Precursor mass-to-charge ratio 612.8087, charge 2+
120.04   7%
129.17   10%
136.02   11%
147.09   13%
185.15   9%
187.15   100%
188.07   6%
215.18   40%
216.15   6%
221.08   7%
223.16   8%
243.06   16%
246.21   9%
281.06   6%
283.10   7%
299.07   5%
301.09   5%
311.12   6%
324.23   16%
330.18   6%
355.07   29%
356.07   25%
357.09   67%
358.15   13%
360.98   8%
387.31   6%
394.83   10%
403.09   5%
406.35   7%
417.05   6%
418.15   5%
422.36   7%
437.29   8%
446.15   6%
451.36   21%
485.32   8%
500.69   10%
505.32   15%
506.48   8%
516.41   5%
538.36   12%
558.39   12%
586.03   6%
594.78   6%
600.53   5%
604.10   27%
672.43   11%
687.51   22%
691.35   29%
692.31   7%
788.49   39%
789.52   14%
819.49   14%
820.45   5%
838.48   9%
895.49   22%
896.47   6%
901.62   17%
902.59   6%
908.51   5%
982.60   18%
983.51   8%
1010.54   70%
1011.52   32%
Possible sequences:
1. TLN(+0.98)GFSVSGDVK | 0.99
Calculated mass: 1223.6034 Da
Matched intensity: 43%
Protein match: SLH domain-containing protein (Ccel_3398, B8I1Q1)
Location: 911-922
Taxon: Ruminiclostridium cellulolyticum
Observed mass: 1223.603 Da
Order taken from the database: T1-L2, S6-V7, S8-D10
Peak identities:
120.04   7% (imm(F))
129.17   10% (y1-H2O)
136.02   11% (none)
147.09   13% (y1)
185.15   9% (none)
187.15   100% (a2)
188.07   6% (none)
215.18   40% (b2)
216.15   6% (none)
221.08   7% (none)
223.16   8% (none)
243.06   16% (none)
246.21   9% (y2)
281.06   6% (none)
283.10   7% (none)
299.07   5% (none)
301.09   5% (none)
311.12   6% (none)
324.23   16% (none)
330.18   6% (b3)
355.07   29% (none)
356.07   25% (none)
357.09   67% (none)
358.15   13% (none)
360.98   8% (none)
387.31   6% (b4)
394.83   10% (none)
403.09   5% (none)
406.35   7% (none)
417.05   6% (none)
418.15   5% (none)
422.36   7% (none)
437.29   8% (none)
446.15   6% (none)
451.36   21% (none)
485.32   8% (none)
500.69   10% (none)
505.32   15% (y5)
506.48   8% (none)
516.41   5% (b5-H2O)
538.36   12% (none)
558.39   12% (none)
586.03   6% (none)
594.78   6% (none)
600.53   5% (none)
604.10   27% (p-H2O^2)
672.43   11% (none)
687.51   22% (none)
691.35   29% (y7)
692.31   7% (y7 M+1)
788.49   39% (none)
789.52   14% (none)
819.49   14% (none)
820.45   5% (none)
838.48   9% (y8)
895.49   22% (y9)
896.47   6% (y9 M+1)
901.62   17% (none)
902.59   6% (none)
908.51   5% (none)
982.60   18% (none)
983.51   8% (none)
1010.54   70% (y10)
1011.52   32% (y10 M+1)

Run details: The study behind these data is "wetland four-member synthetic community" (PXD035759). Digested with trypsin. How were the spectra acquired? On LTQ Orbitrap Elite, using HCD. Expect fragment mass errors of up to 0.5 m/z.